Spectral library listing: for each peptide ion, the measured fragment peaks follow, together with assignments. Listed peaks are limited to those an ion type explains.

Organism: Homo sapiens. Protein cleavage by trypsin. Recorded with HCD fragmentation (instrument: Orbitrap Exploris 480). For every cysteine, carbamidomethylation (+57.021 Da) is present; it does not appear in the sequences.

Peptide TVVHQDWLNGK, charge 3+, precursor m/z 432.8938
m_z 110.07; abundance 240; assignment imm. H
m_z 129.10; abundance 239; assignment y1-18
m_z 130.09; abundance 123; assignment y1-17
m_z 147.11; abundance 252; assignment y1
m_z 159.09; abundance 82; assignment imm. W
m_z 173.13; abundance 1000; assignment a2
m_z 187.11; abundance 66; assignment y2-17
m_z 201.12; abundance 108; assignment b2
m_z 204.13; abundance 156; assignment y2
m_z 209.14; abundance 79; assignment VH-28 internal
m_z 237.13; abundance 313; assignment VH internal
m_z 301.15; abundance 87; assignment y3-17
m_z 318.18; abundance 190; assignment y3
m_z 336.20; abundance 57; assignment VVH internal
m_z 365.19; abundance 71; assignment VHQ internal
m_z 431.26; abundance 108; assignment y4
m_z 480.22; abundance 75; assignment VHQD internal
m_z 499.25; abundance 442; assignment y8(2+)
m_z 540.26; abundance 55; assignment y9-17(2+)
m_z 548.78; abundance 340; assignment y9(2+)
m_z 589.80; abundance 57; assignment y10-17(2+)
m_z 598.31; abundance 91; assignment y10(2+)
m_z 617.34; abundance 63; assignment y5
m_z 680.33; abundance 72; assignment b6
m_z 843.40; abundance 131; assignment y7-17
m_z 860.42; abundance 262; assignment y7
m_z 997.48; abundance 45; assignment y8
Estimated confidence: very strong

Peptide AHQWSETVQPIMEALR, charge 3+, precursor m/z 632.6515
m_z 110.07; abundance 61; assignment imm. H
m_z 175.12; abundance 58; assignment y1
m_z 183.15; abundance 121; assignment PI-28 internal
m_z 185.13; abundance 77; assignment AL internal
m_z 209.10; abundance 41; assignment b2
m_z 211.14; abundance 68; assignment PI internal
m_z 217.08; abundance 49; assignment SE internal
m_z 228.13; abundance 58; assignment VQ internal
m_z 337.16; abundance 67; assignment b3
m_z 359.24; abundance 45; assignment y3
m_z 411.68; abundance 66; assignment b7-18(2+)
m_z 415.23; abundance 172; assignment y7(2+)
m_z 461.22; abundance 48; assignment b8-18(2+)
m_z 461.71; abundance 64; assignment b8-17(2+)
m_z 470.26; abundance 134; assignment y8-18(2+)
m_z 488.28; abundance 92; assignment y4
m_z 523.24; abundance 83; assignment b4
m_z 619.32; abundance 313; assignment y5
m_z 732.40; abundance 152; assignment y6
m_z 739.32; abundance 110; assignment b6
m_z 822.35; abundance 241; assignment b7-18
m_z 829.46; abundance 1000; assignment y7
m_z 840.36; abundance 231; assignment b7
m_z 921.42; abundance 117; assignment b8-18
m_z 939.43; abundance 118; assignment b8
m_z 940.49; abundance 85; assignment y8-17
m_z 957.52; abundance 127; assignment y8
m_z 1067.48; abundance 77; assignment b9
Estimated confidence: very strong